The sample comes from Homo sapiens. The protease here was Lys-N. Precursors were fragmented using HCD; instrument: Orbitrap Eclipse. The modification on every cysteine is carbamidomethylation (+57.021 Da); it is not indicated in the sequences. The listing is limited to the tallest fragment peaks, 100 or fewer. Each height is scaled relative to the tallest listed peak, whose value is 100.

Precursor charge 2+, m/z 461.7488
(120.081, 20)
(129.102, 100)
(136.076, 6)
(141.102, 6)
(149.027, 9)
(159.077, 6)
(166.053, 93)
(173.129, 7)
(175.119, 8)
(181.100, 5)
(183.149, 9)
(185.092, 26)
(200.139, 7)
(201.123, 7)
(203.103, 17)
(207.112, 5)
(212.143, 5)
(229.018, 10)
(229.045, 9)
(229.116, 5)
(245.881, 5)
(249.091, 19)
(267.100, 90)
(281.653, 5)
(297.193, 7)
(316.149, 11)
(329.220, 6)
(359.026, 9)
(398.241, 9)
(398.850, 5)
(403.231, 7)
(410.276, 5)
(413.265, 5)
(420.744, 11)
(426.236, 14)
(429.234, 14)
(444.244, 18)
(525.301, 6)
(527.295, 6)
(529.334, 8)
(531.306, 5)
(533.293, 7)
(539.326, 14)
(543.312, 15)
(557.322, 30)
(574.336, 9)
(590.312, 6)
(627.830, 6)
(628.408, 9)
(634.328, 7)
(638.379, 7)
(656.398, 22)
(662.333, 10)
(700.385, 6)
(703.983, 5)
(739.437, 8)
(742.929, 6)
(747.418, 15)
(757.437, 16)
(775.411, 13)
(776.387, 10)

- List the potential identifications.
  {"KSLDLVTM[+15.9949]": 0.99}

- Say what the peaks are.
    166.053 y1
  267.100 y2
  557.322 b5
  656.398 b6
  249.091 y2-H2O
  444.244 b4
  203.103 y2-CH4SO
  757.437 b7
  426.236 b4-H2O
  539.326 b5-H2O
  429.234 SLDL internal
  316.149 SLD internal
  776.387 y7-H2O
  739.437 b7-H2O
  529.334 a5
  638.379 b6-H2O
  173.129 SL-CO internal
  201.123 SL internal
  329.220 b3
  229.116 LD internal

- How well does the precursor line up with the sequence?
  The mass error is -1.2 ppm, as the calculated m/z is 461.7493.

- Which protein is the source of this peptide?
  Septin-6 (SEPTIN6, Q14141), residues 163 to 170; number of other genes with the same peptide: 2.

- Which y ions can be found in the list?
  y1 and y2.

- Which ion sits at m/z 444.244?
  m/z 444.244 is due to b4, that is, the first 4 residues (KSLD), charge 1+.